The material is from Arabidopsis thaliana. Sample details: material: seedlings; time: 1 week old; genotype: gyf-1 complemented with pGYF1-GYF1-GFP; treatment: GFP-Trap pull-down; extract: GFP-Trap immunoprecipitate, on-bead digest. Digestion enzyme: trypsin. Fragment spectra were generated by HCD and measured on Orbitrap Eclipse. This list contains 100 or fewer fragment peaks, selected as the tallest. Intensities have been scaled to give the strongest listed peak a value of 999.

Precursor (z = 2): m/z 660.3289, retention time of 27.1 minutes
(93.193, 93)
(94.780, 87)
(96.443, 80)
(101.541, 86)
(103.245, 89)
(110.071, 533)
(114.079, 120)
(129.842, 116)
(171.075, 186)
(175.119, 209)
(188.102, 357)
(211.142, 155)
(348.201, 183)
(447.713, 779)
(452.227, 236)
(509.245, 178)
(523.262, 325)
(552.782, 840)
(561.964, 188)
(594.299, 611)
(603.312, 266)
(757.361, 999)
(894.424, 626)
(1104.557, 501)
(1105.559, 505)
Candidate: NTPLHYAAGYGR
Confidence: secure
Other possibilities: -
PTMs: none
Elemental formula: C59H86N18O17
Precursor error: +1.1 ppm
Intensity explained: 85%
Identified fragments:
mz,ion
110.071,immonium H
175.119,y1
188.102,a2
211.142,internal PL
348.201,internal PLH
447.713,y8^2
452.227,y4
523.262,y5
552.782,y10^2
594.299,y6
603.312,y11^2
757.361,y7
894.424,y8
1104.557,y10
1105.559,y10+i